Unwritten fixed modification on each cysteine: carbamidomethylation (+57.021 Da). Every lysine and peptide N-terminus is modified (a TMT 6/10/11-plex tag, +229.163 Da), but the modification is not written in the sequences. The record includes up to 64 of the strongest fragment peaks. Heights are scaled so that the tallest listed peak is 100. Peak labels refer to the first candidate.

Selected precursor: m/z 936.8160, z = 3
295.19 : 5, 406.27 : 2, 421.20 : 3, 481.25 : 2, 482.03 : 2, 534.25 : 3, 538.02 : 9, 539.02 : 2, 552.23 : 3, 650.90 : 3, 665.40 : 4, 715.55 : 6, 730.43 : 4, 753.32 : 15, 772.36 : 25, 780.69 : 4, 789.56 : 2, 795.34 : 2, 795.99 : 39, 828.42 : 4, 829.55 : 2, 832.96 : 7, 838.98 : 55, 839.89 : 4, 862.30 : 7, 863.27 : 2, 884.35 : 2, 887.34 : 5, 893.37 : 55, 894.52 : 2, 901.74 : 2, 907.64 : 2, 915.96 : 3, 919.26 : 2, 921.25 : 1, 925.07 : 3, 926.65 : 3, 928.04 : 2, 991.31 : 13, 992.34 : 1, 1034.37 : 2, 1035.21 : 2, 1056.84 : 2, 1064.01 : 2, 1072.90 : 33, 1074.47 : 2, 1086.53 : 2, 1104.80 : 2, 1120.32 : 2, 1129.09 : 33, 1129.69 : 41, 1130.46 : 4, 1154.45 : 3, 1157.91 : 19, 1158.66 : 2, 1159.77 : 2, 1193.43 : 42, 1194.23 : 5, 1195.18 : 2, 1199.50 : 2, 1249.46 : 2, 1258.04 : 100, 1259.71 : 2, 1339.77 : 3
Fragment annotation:
295.19 → y(2)
534.25 → y(5)-H2O
538.02 → b(5)^2
552.23 → y(5)
650.90 → b(7)^2
665.40 → y(6)
772.36 → b(10)-NH3^2 or b(16)^3
780.69 → b(10)^2
828.42 → y(7)
829.55 → y(7) M+1
862.30 → b(11)^2
926.65 → b(12)^2
991.31 → b(13)^2
1072.90 → b(14)^2
1120.32 → b(15)-H2O^2
1129.09 → b(15)^2
1157.91 → b(16)^2
1193.43 → b(17)^2
1249.46 → y(10)
1258.04 → b(18)^2
Top candidate: CLTKLPEGTTYEEYLGAEYL
ID confidence: very strong
Modifications: only the fixed ones
Calculated monoisotopic mass: 2807.4345 Da
Mass error: -3.0 ppm

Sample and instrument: The sample was obtained from Rattus norvegicus. Conditions of this sample: strain: Han Wistar (RjHan:WI); time: 12 weeks on diet; diet: CDAA and CSAA animals mixed in one TMT plex. Proteolytic enzyme: trypsin. Acquired on Orbitrap Fusion Lumos with CID. Fragment masses are of low resolution, good to about 0.5 m/z.